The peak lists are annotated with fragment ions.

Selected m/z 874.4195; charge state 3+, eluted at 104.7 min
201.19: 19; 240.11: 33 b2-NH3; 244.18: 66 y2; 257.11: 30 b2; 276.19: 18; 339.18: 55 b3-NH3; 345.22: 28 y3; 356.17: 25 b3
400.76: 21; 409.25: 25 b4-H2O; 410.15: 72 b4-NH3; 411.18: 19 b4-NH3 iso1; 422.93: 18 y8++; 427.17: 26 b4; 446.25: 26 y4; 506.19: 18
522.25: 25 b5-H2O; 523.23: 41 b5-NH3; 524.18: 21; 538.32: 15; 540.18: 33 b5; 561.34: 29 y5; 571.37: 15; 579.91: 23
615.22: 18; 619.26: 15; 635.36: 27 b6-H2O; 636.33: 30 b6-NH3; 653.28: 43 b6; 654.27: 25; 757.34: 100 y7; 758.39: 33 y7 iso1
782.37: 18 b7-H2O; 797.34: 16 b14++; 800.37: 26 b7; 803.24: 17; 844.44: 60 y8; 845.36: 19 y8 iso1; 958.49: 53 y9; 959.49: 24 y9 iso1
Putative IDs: {"QQVALLM(ox)QM(ox)TAEESANSPVDTTPK": "very high"}
PTMs: oxidation on M7 and oxidation on M9
Elemental formula: C108H181N29O42S2
Theoretical neutral mass: 2620.2360 Da
Intensity explained: 82%
Backbone bonds with an ion: 14 of 23
Organism: Mus musculus
Measured neutral mass: 2620.237 Da
Residues whose order the peaks leave open: Q8-S14, P18-V19, P23-K24

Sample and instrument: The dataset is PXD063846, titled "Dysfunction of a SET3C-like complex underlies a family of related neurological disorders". Organism: Mus musculus. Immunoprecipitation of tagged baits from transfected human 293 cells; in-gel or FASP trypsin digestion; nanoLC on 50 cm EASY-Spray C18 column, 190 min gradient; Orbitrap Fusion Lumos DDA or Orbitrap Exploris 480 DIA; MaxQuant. Conditions of this sample: material: cells; treatment: bait: wild-type EGFP-ANKRD11. Digestion enzyme: trypsin. Fragmentation was done with HCD. The fragment scans are low resolution (about ±0.5 m/z).